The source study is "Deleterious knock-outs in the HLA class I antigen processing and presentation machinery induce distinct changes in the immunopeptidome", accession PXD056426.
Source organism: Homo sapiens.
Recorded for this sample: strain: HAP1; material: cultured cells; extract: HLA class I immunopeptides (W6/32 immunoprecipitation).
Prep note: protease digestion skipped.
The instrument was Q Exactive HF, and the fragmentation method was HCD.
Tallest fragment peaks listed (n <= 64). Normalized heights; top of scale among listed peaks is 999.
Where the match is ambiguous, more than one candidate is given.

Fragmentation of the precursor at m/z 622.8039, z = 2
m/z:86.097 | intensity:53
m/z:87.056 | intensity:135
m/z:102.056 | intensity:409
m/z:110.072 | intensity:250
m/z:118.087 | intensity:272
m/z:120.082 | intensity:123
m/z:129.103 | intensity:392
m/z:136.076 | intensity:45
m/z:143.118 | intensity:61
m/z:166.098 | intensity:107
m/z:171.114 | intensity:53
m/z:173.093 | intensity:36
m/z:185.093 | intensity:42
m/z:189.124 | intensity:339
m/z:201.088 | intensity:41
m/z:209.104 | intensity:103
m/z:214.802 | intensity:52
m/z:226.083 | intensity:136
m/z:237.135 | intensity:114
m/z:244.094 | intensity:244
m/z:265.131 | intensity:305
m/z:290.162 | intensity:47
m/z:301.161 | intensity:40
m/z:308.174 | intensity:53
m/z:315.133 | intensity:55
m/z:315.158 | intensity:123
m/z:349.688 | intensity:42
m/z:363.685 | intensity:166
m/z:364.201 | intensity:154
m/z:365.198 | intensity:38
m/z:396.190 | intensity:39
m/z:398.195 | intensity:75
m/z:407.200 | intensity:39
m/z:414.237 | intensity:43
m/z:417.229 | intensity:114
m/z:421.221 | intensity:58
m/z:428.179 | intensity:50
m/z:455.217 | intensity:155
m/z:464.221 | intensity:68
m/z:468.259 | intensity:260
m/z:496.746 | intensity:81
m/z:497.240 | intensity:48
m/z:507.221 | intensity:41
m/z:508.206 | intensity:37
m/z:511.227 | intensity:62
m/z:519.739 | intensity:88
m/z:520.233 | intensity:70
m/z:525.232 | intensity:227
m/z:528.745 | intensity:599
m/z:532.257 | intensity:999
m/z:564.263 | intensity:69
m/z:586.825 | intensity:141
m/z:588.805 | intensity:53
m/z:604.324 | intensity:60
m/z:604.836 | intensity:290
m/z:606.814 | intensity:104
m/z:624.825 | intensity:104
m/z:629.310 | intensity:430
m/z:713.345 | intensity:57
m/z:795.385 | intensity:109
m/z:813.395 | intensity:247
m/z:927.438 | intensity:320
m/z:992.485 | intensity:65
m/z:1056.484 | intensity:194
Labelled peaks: 86.10 is immonium L/I | 87.06 is immonium N | 102.06 is immonium E | 118.09 is y1 | 171.11 is y2-18 | 173.09 is EA-28 internal | 185.09 is PS internal | 189.12 is y2 | 201.09 is EA internal | 226.08 is NE-18 internal | 244.09 is NE internal | 315.13 is NEA internal | 315.16 is b5^2+ | 363.69 is b6^2+ | 396.19 is PPSN internal | 398.20 is b7-18^2+ | 407.20 is b7^2+ | 417.23 is b3 | 428.18 is PSNE internal | 455.22 is b8-18^2+ | 464.22 is b8^2+ | 468.26 is b4-64 | 519.74 is b9-18^2+ | 520.23 is b9-17^2+ | 525.23 is PPSNE internal | 528.75 is b9^2+ | 532.26 is b4 | 564.26 is b10^2+ | 629.31 is b5 | 713.35 is y7 | 795.39 is b7-18 | 813.40 is b7 | 927.44 is b8 | 992.49 is b9-64 | 1056.48 is b9
Suggested sequence: RLM(+15.99)DPPSNEAV
How sure: 0.99
Calculated mass: 1243.5867 Da
Mass error: +5.3 ppm
Explained intensity: 68%
Protein match: ATP-dependent DNA/RNA helicase DHX36 (DHX36, Q9H2U1)
Protein positions: 657-667
Species: Homo sapiens